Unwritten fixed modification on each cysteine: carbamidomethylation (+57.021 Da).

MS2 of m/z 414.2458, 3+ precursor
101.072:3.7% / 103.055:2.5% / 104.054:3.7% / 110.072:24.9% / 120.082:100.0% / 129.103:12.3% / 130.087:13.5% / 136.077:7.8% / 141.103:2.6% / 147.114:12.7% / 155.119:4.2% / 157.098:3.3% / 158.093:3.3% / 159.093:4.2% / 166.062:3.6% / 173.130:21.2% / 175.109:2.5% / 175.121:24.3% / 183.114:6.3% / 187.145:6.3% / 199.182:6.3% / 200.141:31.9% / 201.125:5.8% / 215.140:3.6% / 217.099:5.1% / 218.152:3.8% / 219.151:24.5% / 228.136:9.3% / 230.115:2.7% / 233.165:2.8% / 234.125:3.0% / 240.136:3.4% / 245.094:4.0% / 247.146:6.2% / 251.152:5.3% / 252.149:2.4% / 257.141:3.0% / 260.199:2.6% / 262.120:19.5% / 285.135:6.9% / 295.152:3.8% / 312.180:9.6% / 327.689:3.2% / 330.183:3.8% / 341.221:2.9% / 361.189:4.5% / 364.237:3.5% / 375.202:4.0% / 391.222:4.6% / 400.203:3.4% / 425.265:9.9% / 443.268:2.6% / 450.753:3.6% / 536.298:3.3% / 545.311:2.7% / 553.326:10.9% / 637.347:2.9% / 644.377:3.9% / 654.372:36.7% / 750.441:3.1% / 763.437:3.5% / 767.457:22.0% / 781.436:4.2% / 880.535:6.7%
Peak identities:
Q immonium	101.072
H immonium	110.072
F immonium	120.082
y(1)-NH3+	158.093
y(1)+	175.121
int. LT-CO	187.145
int. NL-CO	200.141
int. LT	215.140
a(2)+	219.151
int. NL	228.136
int. TQ	230.115
int. FN-CO	234.125
b(2)+	247.146
int. LH	251.152
int. FN	262.120
y(2)-NH3+	295.152
y(2)+	312.180
y(5)++	327.689
int. NLL	341.221
b(3)+	361.189
int. FNL	375.202
y(3)+	425.265
y(4)-NH3+	536.298
y(4)+	553.326
y(5)-NH3+	637.347
y(5)+	654.372
y(6)+	767.457
y(7)+	880.535
Rank 1: VFNLLTQLHR
How sure: 99%
Close rivals: none in contention
Modified residues: none
Molecular formula: C57H93N17O14
Theoretical neutral mass: 1239.7088 Da
Intensity explained: 68%
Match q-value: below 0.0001
Source protein: ATP-binding cassette long-chain fatty acid transporter (PXA1, A0A1D8PRN3)
Stretches of unproven order: V1-F2

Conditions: Taxon: Candida albicans. Sample conditions: material: isolated mitochondria; extract: FASP trypsin digest. Digestion enzyme: trypsin. Run on LTQ Orbitrap Elite, fragmented with HCD.